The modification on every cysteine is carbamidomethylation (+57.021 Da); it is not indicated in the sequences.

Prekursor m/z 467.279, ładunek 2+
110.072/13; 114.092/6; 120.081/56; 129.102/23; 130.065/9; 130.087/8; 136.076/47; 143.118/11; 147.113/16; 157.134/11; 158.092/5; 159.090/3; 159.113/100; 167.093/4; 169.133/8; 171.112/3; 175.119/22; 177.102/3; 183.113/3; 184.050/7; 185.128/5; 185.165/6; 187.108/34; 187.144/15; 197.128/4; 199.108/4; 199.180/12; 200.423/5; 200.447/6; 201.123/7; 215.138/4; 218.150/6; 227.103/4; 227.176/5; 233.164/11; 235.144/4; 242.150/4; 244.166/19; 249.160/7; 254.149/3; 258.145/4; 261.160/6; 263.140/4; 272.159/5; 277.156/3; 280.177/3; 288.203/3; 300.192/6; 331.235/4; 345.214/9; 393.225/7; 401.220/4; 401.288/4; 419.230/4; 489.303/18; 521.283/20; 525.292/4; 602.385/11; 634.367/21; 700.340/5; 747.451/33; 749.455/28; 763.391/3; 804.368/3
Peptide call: SVLLQAFR [good, 95%]
Modifications: none
Calculated mass: 932.5444 Da
Intensity explained: 44%
Bond coverage: 5 of 7
Protein: Asparagine--tRNA ligase, cytoplasmic (GEV33_011388, A0A8J6H428)
Residues: 253-260
Protein's organism: Tenebrio molitor
Measured neutral mass: 932.543 Da
Order taken from the database: S1-V2, A6-F7
Explained peaks:
175.119 y1
393.225 y3
521.283 y4
634.367 y5
747.451 y6
187.108 b2
300.192 b3
158.092 y1-NH3
159.113 a2
199.180 internal LL-CO
227.176 internal LL
242.150 internal LQ
120.081 imm. F

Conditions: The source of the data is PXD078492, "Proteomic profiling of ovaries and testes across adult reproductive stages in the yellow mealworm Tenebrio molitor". The sample was obtained from Tenebrio molitor. The sample: material: ovary; time: 1 days post-eclosion. Digest: trypsin. Which instrument and fragmentation? Q Exactive HF and HCD.